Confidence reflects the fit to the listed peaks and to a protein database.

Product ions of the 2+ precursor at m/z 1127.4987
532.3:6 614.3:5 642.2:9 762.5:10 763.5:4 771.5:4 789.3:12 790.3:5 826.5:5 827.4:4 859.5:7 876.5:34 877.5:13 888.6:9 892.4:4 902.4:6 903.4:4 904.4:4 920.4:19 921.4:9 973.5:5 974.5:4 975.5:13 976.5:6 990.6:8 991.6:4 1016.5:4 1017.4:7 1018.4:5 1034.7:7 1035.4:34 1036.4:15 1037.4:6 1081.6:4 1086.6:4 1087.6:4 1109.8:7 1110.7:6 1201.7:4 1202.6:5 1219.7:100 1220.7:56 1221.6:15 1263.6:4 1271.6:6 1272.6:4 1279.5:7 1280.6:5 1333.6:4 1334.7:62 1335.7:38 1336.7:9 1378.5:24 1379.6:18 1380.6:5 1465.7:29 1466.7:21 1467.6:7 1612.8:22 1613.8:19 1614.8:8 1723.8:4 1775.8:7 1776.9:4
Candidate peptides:
- GEYEYFMDPFVNTETNIGK - 99%
Modified residues: none
Monoisotopic mass: 2252.9936 Da
Matched intensity: 82%
Cleavages seen: 10 of 18
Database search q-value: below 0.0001
Measured neutral mass: 2252.983 Da
Fragment matches:
532.3	y5
762.5	y7 +TE
876.5	y8 +N
975.5	y9 +V
1219.7	y11 +PF
1334.7	y12 +D
1465.7	y13 +M
1612.8	y14 +F
1775.8	y15 +Y
888.6	y15 2+
1034.7	y17 2+ +YE
642.2	b5
789.3	b6 +F
920.4	b7 +M
1035.4	b8 +D
1279.5	b10 +PF
1378.5	b11 +V
859.5	y8-NH3
1201.7	y11-H2O
1202.6	y11-NH3
771.5	b6-H2O
902.4	b7-H2O
1017.4	b8-H2O
614.3	a5
892.4	a7
763.5	y7 M+1
790.3	b6 M+1
877.5	y8 M+1
921.4	b7 M+1
976.5	y9 M+1
1036.4	b8 M+1
1220.7	y11 M+1
1280.6	b10 M+1
1335.7	y12 M+1
1379.6	b11 M+1
1466.7	y13 M+1
1613.8	y14 M+1
1776.9	y15 M+1

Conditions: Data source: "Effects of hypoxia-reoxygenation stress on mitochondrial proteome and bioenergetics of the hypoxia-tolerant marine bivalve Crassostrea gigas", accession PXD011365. Sample species: Magallana gigas. Conditions of this sample: material: gill mitochondria; extract: phosphoprotein-enriched mitochondrial proteins. Digested with trypsin. Low-resolution MS/MS; allow 0.5 m/z on fragment masses.